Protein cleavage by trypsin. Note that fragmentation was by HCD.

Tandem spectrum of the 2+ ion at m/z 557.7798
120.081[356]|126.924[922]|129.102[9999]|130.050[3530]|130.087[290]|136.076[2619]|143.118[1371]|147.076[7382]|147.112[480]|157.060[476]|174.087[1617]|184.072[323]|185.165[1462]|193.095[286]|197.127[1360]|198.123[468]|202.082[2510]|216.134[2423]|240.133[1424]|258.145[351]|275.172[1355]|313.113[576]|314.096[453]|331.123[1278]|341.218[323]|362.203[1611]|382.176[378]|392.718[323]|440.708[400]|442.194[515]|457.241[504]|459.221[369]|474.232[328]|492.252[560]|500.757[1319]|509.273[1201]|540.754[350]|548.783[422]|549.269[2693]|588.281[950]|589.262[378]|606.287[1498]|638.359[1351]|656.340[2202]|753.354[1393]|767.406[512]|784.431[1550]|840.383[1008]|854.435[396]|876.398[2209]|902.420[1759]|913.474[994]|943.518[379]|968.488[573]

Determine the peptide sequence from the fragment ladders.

In neutral form, the 2+ precursor at m/z 557.7798 has a mass of 1113.545 Da.

From the C-terminus, the y series, with water plus one proton (19.018) as its origin:
y1 147.076: +128.058 = Q
y2 275.172: +128.096 = K
y3 362.203: +87.031 = S
y4 509.273: +147.070 = F
y5 656.340: +147.067 = F
y6 784.431: +128.091 = K
y7 913.474: +129.043 = E
From the last y ion to the whole peptide (MH+): 201.08 = possibly N + S

The b-ion series, read from the N-terminus, with a start of 1.007 (one proton):
b2 202.082: +201.075 = possibly N + S
b3 331.123: +129.041 = E
b4 459.221: +128.098 = K
b5 606.287: +147.066 = F
b6 753.354: +147.067 = F
b7 840.383: +87.029 = S
b8 968.488: +128.105 = K
Last b ion to MH+ minus water: 128.05 = Q

Together the steps give [gap 201.075]EKFFSKQ, with each open stretch written as its mass.

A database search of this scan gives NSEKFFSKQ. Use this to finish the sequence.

- NS: calculated 201.075, observed 201.075
Total: 1113.545 Da calculated, 1113.545 Da from the precursor.

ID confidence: 99%
Annotated peaks: Imm-F = 120.081; y1-NH3 = 130.050; y1 = 147.076; a2 = 174.087; b2-H2O = 184.072; int(SK-H2O) = 198.123; b2 = 202.082; int(SK) = 216.134; y2-NH3 = 258.145; y2 = 275.172; b3-H2O = 313.113; b3-NH3 = 314.096; b3 = 331.123; y3 = 362.203; int(FFS) = 382.176; y6++ = 392.718; b4-NH3 = 442.194; y7++ = 457.241; b4 = 459.221; y4-NH3 = 492.252; y8++ = 500.757; y4 = 509.273; precursor-NH3++ = 549.269; b5-H2O = 588.281; b5-NH3 = 589.262; b5 = 606.287; y5 = 656.340; b6 = 753.354; y6-NH3 = 767.406; y6 = 784.431; b7 = 840.383; y7 = 913.474; b8 = 968.488